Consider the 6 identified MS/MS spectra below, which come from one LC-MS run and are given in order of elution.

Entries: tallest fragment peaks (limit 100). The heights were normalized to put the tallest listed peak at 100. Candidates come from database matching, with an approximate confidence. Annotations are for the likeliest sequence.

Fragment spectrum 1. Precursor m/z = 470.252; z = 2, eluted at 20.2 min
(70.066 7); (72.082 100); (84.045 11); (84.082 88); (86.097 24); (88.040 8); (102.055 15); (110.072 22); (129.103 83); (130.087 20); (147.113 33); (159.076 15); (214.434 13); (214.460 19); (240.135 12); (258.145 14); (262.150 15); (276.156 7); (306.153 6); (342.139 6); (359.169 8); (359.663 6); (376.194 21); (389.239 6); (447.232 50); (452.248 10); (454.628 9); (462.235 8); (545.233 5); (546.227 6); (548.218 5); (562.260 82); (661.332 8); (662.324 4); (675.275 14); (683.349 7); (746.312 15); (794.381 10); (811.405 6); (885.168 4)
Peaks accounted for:
147.113  y1 +K
276.156  y2 +E
389.239  y3 +I
683.349  y5 +MY
811.405  y6 +Q
129.103  y1-H2O
130.087  y1-NH3
258.145  y2-H2O
794.381  y6-NH3
240.135  b2-NH3
84.045  Imm-E-H2O
84.082  Imm-K-NH3
86.097  Imm-L/I
102.055  Imm-E
Possible identities: {"KQMYIEK": "high, 99%"}
Formula: C42H70N10O12S; Calculated monoisotopic mass: 938.4895 Da; Protein match: 60S acidic ribosomal protein P0 (PF3D7_1130200, Q8II61)

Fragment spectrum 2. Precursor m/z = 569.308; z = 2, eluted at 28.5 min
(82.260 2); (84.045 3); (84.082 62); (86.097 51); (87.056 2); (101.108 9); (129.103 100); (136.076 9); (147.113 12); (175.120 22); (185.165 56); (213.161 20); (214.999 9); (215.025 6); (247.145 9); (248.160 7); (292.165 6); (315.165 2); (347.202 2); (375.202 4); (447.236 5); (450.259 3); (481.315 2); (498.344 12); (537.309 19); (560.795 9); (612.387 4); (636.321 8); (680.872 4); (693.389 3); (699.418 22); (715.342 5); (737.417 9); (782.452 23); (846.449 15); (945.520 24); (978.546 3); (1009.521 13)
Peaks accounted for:
175.120  y1 +R
498.344  y4 +PLL
612.387  y5 +N
699.418  y6 +S
846.449  y7 +M[Oxidation]
1009.521  y8 +Y
292.165  b2 +KY
481.315  y4-NH3
782.452  y7-CH4SO
945.520  y8-CH4SO
375.202  b3-CH4SO
101.108  a1
537.309  p-CH4SO(2+)
560.795  p-NH3(2+)
84.082  Imm-K-NH3
86.097  Imm-L/I
87.056  Imm-N
136.076  Imm-Y
Possible identities: {"KYM[Oxidation]SNPLLR": "high, 99%"}
Formula: C50H84N14O14S; Calculated monoisotopic mass: 1136.6012 Da; Protein match: 40S ribosomal protein S24 (PF3D7_0519400, Q8I3R6)

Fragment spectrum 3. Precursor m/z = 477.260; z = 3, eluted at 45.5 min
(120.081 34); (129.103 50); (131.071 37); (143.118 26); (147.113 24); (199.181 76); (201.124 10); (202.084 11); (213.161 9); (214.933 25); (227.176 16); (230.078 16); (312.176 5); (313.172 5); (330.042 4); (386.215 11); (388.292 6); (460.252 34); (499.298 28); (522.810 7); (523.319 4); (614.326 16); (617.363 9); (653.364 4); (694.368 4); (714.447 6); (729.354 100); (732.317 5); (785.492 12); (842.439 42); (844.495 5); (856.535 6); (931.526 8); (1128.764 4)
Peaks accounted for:
147.113  y1 +K
388.292  y3 +KL
617.363  y5 +ND
844.495  y7 +NL
931.526  y8 +S
522.810  y9(2+) +L
230.078  b2 +ND
129.103  y1-H2O
202.084  a2
Possible identities: {"NDGVLSNLNDKLK": "fairly high, 90%"}
Formula: C60H104N18O22; Calculated monoisotopic mass: 1428.7573 Da; Protein match: Succinyl-CoA ligase, putative (PF3D7_1437700, Q8IL89)

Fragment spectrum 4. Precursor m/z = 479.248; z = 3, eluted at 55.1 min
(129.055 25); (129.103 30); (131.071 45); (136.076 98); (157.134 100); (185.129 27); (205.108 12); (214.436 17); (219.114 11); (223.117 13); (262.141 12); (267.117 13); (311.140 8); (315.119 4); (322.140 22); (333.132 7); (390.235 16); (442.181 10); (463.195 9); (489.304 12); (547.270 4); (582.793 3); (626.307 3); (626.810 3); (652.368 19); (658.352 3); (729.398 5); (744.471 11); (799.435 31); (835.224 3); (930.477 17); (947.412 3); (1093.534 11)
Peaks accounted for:
262.141  y2 +DK
390.235  y3 +K
489.304  y4 +V
652.368  y5 +Y
799.435  y6 +F
930.477  y7 +M
1093.534  y8 +Y
547.270  y8(2+)
582.793  y9(2+) +A
626.307  y10(2+) +S
185.129  b2 +AL
129.103  y1-H2O
157.134  a2
311.140  internal-FY
322.140  internal-SAY
442.181  internal-YMF
136.076  Imm-Y
626.810  y10(2+) M+1
Possible identities: {"ALSAYMFYVKDK": "high, 99%"}
Formula: C68H102N14O18S; Calculated monoisotopic mass: 1434.7217 Da; Protein match: High mobility group protein B2 (PF3D7_0817900, Q8IB14)

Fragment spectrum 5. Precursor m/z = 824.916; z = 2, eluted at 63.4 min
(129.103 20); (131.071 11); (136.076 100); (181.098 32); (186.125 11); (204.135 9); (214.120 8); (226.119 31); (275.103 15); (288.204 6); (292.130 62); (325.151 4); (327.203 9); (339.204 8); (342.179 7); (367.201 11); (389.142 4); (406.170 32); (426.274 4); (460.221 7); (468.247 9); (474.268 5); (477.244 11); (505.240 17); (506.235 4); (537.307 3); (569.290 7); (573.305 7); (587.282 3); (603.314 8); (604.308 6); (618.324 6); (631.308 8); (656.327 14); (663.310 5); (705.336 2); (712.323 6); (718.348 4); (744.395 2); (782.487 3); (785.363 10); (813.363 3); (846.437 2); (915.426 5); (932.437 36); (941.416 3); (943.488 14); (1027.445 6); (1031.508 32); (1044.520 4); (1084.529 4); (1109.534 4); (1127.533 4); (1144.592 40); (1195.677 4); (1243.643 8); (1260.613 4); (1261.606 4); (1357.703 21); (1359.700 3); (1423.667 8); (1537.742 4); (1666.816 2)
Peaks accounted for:
204.135  y2 +GK
367.201  y3 +Y
468.247  y4 +T
569.290  y5 +T
656.327  y6 +S
785.363  y7 +E
932.437  y8 +F
1031.508  y9 +V
1144.592  y10 +L
1243.643  y11 +V
1357.703  y12 +N
292.130  b2 +YQ
406.170  b3 +N
505.240  b4 +V
618.324  b5 +L
129.103  y1-H2O
186.125  y2-H2O
915.426  y8-NH3
275.103  b2-NH3
389.142  b3-NH3
477.244  a4
214.120  internal-NV
327.203  internal-NVL
342.179  internal-QNV
426.274  internal-NVLV
136.076  Imm-Y
Possible identities: {"YQNVLVFESTTYGK": "high, 99%"}
Formula: C76H113N17O24; Calculated monoisotopic mass: 1647.8144 Da; Protein match: Spermidine synthase (PF3D7_1129000, Q8II73)

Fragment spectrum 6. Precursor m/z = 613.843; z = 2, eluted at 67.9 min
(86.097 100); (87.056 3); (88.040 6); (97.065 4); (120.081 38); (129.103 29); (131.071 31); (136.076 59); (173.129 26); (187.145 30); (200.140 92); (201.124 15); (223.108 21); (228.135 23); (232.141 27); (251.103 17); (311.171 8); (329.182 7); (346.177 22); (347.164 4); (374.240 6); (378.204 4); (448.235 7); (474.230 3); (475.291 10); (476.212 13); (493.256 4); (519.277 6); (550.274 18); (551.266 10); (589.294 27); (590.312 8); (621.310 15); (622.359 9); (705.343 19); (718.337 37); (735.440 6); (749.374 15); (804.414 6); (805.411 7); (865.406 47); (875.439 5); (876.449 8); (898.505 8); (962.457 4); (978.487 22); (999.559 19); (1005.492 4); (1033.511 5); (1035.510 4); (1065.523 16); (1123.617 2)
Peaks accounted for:
374.240  y3 +INK
475.291  y4 +T
622.359  y5 +F
735.440  y6 +L
898.505  y7 +Y
999.559  y8 +T
228.135  b2 +NI
329.182  b3 +T
129.103  y1-H2O
311.171  b3-H2O
474.230  b4-H2O
87.056  a1
200.140  a2
378.204  internal-ITY
86.097  Imm-L/I
120.081  Imm-F
136.076  Imm-Y
Possible identities: {"NITYLFTINK": "high, 99%"}
Formula: C58H91N13O16; Calculated monoisotopic mass: 1225.6707 Da; Protein match: Coatomer subunit delta (PF3D7_1134800, Q8II16)
Another precursor seems to contribute: TLKGETTTEAVDAATAEK/3 at m/z 612.65, with y5 519.277, y6 590.312, y7 705.343, y8 804.414

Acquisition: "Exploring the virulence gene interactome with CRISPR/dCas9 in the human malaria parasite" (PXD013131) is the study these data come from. Species of origin: Plasmodium falciparum 3D7. Experimental condition: strain: 3D7. Cleavage enzyme: trypsin. The peptide ions were fragmented by HCD; the mass spectrometer was Q Exactive HF-X.